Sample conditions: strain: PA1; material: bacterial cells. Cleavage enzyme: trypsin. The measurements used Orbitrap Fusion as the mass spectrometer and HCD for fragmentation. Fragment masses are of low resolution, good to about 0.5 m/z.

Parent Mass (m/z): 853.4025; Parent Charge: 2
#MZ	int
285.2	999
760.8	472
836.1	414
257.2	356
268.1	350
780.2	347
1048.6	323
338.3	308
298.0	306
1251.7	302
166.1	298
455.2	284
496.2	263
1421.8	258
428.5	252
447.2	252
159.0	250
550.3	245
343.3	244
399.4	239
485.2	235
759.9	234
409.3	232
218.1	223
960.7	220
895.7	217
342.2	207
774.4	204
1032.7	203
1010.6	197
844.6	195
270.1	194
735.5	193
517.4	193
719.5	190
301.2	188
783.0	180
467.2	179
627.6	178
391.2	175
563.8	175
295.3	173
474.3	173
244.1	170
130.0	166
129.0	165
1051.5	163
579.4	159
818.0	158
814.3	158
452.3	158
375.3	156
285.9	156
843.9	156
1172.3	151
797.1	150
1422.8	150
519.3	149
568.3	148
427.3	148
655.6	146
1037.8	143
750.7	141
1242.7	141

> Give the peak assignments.
y2	218.1
y4	517.4
y6	760.8
y11	1251.7
y13	1421.8
y14 2+	780.2
b2	285.2
b3	342.2
b4	455.2
a2	257.2
a4	427.3
parent-H2O 2+	844.6
imm. W	159.0
y13 13C	1422.8

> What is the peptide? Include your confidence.
FHGLDGDGFDQWIAK (99%)

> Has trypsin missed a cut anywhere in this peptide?
None were missed.